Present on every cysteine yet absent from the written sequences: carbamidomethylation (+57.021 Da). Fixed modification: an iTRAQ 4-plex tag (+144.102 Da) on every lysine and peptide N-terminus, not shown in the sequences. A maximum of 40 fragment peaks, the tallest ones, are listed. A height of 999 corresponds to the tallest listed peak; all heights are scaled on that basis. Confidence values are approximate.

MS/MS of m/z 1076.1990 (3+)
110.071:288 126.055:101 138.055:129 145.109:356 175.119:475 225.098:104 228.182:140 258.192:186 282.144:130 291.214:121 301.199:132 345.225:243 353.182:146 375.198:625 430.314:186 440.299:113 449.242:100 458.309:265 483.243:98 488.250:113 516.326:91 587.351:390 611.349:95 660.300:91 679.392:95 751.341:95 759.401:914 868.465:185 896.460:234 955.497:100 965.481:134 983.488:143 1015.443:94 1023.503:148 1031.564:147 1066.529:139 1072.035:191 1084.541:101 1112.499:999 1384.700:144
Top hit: LSLEGDHSTPPSAYGSVKPYTNFDAER, high
Modifications: only the fixed ones | Formula: C137[13C]6H216N36[15N]2O47 | Intensity explained: 85% | Bonds covered: 15 of 26 | Protein match: Annexin A2 (Anxa2, P07356) | Position in protein: 11-37 | Measured neutral mass: 3225.575 Da
Explained peaks:
m/z 175.119: y1+
m/z 375.198: y3+
m/z 751.341: y6+
m/z 1015.443: y8+
m/z 1112.499: y9+
m/z 1384.700: y10+
m/z 1023.503: y17++
m/z 1072.035: y18++
m/z 258.192: b1+
m/z 345.225: b2+
m/z 458.309: b3+
m/z 587.351: b4+
m/z 759.401: b6+
m/z 896.460: b7+
m/z 983.488: b8+
m/z 1084.541: b9+
m/z 440.299: b3-H2O+
m/z 965.481: b8-H2O+
m/z 483.243: b8-H2O++
m/z 1066.529: b9-H2O+
m/z 430.314: a3+
m/z 868.465: a7+
m/z 955.497: a8+
m/z 225.098: HS internal
m/z 282.144: PPS internal
m/z 353.182: PPSA internal
m/z 516.326: GSVK internal
m/z 110.071: Imm-H
m/z 145.109: tag ion

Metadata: Organism(s): Mus musculus. Protease for the digest: trypsin. The instrument was Q Exactive.